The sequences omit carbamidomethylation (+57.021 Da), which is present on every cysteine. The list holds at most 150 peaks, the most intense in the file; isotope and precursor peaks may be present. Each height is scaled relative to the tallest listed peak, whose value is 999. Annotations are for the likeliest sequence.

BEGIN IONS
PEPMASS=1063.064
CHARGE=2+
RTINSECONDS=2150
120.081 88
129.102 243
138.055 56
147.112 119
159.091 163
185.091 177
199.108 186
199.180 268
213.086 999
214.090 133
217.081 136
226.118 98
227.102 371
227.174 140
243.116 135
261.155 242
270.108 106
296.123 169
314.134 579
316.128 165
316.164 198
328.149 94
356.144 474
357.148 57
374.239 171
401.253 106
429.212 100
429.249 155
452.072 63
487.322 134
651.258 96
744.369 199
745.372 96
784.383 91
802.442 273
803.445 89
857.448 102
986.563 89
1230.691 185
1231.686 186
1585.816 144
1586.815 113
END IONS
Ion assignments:
m/z 314.134: int PDT
m/z 356.144: int PEE
m/z 802.442: y6
m/z 199.180: a2
m/z 129.102: y1-H2O
m/z 261.155: y2
m/z 744.369: int PFAIWE
m/z 316.164: int PFA
m/z 1231.686: y10+i
m/z 1230.691: y10
m/z 374.239: y3
m/z 296.123: int PDT-H2O
m/z 159.091: W immonium
m/z 429.249: int PFAI
m/z 1585.816: y13
m/z 227.174: b2
m/z 487.322: y4
m/z 147.112: y1
m/z 1586.815: y13+i
m/z 429.212: int IWE
m/z 745.372: int PFAIWE+i
m/z 328.149: int TPE
m/z 803.445: y6+i
m/z 986.563: y8
m/z 120.081: F immonium
m/z 357.148: int PEE+i
ID: ILPDTPEEPFAIWEILNK (99%)
Mods: none
Elemental formula: C101H153N21O29
Calculated mass: 2124.1143 Da
Explained intensity: 61%
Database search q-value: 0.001
Source protein: Collagen alpha-1(XIV) chain (COL14A1, A0A9L0RD15)
Protein positions: 1294-1311
Taxon: Equus caballus
Measured neutral mass: 2124.113 Da

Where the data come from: Material from Equus caballus was analysed. Experimental condition: material: synovial fluid; extract: ProteoMiner depleted. Cleaved with trypsin. Spectra from Q Exactive.